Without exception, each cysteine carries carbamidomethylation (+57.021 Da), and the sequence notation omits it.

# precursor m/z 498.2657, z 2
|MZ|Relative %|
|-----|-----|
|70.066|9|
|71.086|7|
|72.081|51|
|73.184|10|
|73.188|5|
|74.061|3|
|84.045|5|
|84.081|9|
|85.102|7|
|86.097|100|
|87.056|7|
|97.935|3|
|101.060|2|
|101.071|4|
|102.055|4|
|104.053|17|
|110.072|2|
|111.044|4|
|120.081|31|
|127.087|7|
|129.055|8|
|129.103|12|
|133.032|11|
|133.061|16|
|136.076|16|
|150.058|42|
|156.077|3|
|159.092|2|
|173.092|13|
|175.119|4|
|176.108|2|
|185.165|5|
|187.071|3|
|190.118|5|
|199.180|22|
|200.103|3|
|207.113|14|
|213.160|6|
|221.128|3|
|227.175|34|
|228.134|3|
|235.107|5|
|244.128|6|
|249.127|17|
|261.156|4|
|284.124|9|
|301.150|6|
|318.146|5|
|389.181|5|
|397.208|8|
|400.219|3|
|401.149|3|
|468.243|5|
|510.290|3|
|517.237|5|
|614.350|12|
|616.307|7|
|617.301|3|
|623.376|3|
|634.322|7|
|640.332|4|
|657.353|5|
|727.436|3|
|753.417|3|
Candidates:
1. SFTAQVIVM [0.98]
Molecular formula: C45H74N10O13S | Monoisotopic mass: 994.5158 Da | Share of listed intensity explained: 56% | Bonds covered: 4 of 8 | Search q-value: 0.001 | Precursor neutral mass: 994.517 Da | Peptide ends: one end was not made by the enzyme | Order taken from the database: S1-F2, T3-V6
Fragment ions: {"72.08": "immonium V", "74.06": "immonium T", "84.05": "immonium Q-NH3", "86.10": "immonium L/I", "101.07": "immonium Q", "104.05": "immonium M", "120.08": "immonium F", "150.06": "y1", "173.09": "int. TA", "185.17": "int. VI-CO", "200.10": "int. AQ", "207.11": "a2", "213.16": "int. VI", "228.13": "int. QV", "235.11": "b2", "249.13": "y2", "301.15": "int. TAQ", "318.15": "b3-H2O", "389.18": "b4-H2O", "400.22": "int. TAQV", "517.24": "b5-H2O", "616.31": "b6-H2O", "617.30": "b6-NH3", "634.32": "b6"}

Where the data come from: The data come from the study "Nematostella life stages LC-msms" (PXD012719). Source organism: Nematostella vectensis. Proteolysis was carried out with trypsin. These are HCD spectra acquired on Q Exactive.